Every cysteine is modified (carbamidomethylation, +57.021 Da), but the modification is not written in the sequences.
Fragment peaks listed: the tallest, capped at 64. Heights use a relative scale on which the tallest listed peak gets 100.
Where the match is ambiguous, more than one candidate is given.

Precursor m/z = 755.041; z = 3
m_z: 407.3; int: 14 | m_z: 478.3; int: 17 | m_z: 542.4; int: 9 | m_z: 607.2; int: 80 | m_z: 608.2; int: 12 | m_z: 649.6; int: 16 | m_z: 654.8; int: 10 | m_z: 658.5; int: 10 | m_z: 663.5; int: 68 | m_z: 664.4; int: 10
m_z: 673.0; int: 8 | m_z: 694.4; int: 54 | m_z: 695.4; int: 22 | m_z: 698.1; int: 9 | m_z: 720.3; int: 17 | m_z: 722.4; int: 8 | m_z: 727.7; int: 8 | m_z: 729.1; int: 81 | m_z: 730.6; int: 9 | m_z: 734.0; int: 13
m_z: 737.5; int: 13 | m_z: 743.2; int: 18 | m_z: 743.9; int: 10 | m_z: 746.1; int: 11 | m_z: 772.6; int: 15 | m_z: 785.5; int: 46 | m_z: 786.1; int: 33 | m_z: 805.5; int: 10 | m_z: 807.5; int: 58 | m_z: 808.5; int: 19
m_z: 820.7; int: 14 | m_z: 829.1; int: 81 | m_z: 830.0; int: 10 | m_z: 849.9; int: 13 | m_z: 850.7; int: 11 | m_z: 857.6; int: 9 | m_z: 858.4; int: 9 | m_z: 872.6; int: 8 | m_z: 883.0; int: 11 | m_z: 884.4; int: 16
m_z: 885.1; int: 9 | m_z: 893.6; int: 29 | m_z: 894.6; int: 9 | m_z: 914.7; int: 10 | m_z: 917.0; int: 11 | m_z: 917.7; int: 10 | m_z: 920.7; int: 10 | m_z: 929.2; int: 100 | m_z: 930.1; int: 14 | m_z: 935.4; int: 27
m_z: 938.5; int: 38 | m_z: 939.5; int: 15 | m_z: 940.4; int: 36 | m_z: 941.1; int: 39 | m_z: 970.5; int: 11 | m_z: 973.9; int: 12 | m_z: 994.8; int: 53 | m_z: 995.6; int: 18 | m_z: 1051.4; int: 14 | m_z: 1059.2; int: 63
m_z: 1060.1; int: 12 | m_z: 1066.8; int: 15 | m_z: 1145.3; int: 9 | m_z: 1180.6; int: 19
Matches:
  AYQHSVGNIIEIMISEAMEK: 0.99
Molecular formula: C98H159N25O32S2 | Theoretical neutral mass: 2262.1024 Da | Share of listed intensity explained: 60% | Bond coverage: 10 of 19 | Precursor neutral mass: 2262.101 Da | Stretches of unproven order: A1-I9, E11-I12
Explained peaks: 407.3 = y3 | 478.3 = y4 | 542.4 = b10²⁺ | 607.2 = y5 or b11²⁺ | 663.5 = b12²⁺ | 694.4 = y6 | 695.4 = y6+i | 729.1 = b13²⁺ | 785.5 = b14²⁺ | 807.5 = y7 | 808.5 = y7+i | 829.1 = b15²⁺ | 893.6 = b16²⁺ | 929.2 = b17²⁺ | 938.5 = y8 | 939.5 = y8+i | 970.5 = b9 | 994.8 = b18²⁺ | 1059.2 = b19²⁺ | 1180.6 = y10

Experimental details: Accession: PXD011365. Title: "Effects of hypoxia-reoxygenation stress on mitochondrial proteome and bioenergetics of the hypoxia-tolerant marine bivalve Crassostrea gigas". The sample is from Magallana gigas. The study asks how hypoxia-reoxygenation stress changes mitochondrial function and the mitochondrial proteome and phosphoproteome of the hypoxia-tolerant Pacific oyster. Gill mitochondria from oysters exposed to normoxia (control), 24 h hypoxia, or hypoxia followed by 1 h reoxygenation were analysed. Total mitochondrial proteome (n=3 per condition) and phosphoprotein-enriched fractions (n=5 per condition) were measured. Recorded for this sample: material: gill mitochondria; extract: phosphoprotein-enriched mitochondrial proteins. Proteolysis was carried out with trypsin. Expect fragment mass errors of up to 0.5 m/z.